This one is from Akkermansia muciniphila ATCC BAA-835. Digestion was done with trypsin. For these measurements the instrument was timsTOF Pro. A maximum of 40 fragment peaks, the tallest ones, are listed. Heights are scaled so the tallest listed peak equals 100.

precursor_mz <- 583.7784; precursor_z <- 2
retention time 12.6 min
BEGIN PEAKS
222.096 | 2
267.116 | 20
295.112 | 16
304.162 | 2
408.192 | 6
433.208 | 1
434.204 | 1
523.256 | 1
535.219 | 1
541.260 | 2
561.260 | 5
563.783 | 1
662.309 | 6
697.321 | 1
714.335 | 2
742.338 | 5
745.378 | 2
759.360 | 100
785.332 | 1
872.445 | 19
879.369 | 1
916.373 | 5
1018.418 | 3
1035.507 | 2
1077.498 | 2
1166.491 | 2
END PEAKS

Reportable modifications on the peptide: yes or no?
No modifications to list.

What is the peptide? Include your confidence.
#1 MYIPTQEER - near certain

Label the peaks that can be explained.
759.36 -> y(6)+, 267.12 -> a(2)+, 872.45 -> y(7)+, 295.11 -> b(2)+, 408.19 -> b(3)+, 662.31 -> y(5)+, 742.34 -> y(6)-NH3+, 561.26 -> y(4)+, 1035.51 -> y(8)+, 304.16 -> y(2)+, 433.21 -> y(3)+

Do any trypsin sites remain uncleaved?
Zero.

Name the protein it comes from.
Uncharacterized protein (Amuc_1554, B2ULI8), residues 1 to 9.

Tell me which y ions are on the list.
y2, y3, y4, y5, y6, y7 and y8.

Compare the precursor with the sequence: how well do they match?
Referenced to the computed m/z of 583.7792, the error is -1.3 ppm.